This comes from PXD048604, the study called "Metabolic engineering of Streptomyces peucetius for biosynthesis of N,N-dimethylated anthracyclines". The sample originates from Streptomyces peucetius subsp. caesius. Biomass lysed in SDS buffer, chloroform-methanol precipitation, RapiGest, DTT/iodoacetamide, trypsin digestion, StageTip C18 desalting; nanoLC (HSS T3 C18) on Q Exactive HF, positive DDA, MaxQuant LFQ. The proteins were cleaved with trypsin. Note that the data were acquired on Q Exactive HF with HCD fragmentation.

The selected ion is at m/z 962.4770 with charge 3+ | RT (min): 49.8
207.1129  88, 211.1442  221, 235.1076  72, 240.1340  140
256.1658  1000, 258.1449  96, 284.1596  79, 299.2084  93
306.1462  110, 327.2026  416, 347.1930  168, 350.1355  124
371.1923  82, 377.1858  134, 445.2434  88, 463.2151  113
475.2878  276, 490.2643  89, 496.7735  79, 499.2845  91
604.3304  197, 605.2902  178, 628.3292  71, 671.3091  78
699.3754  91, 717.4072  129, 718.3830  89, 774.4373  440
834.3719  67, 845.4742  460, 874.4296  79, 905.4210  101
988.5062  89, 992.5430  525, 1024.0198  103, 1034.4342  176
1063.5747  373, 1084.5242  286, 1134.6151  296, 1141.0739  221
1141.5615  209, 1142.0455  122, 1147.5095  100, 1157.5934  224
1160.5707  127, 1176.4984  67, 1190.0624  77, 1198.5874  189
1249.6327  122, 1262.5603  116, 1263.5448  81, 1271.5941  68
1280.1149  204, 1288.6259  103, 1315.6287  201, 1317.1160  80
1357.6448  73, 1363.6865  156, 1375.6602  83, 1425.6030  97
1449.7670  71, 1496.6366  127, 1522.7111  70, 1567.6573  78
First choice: AAIAYDIGGRGDQSFNDAAFAGLEKAEK
Confidence: 99%
PTMs: none
Elemental formula: C126H193N35O43
Matched intensity: 69%
Backbone bonds with an ion: 19 of 27
Measured neutral mass: 2884.409 Da
Marked peaks:
int(AY-CO): 207.1129
int(AY): 235.1076
b3: 256.1658
y2-H2O: 258.1449
a4: 299.2084
b4: 327.2026
y3: 347.1930
int(AYD): 350.1355
int(AGLE): 371.1923
y4: 475.2878
b5: 490.2643
y9++: 496.7735
y5: 604.3304
b6: 605.2902
y6: 717.4072
b7: 718.3830
y7: 774.4373
y8: 845.4742
y9: 992.5430
y10: 1063.5747
y21++: 1084.5242
y11: 1134.6151
y22++: 1141.0739
b12: 1160.5707
y23-NH3++: 1190.0624
y23++: 1198.5874
y12: 1249.6327
b13-NH3: 1271.5941
y24++: 1280.1149
b13: 1288.6259
y25++: 1315.6287
b14-H2O: 1357.6448
y13: 1363.6865
b14: 1375.6602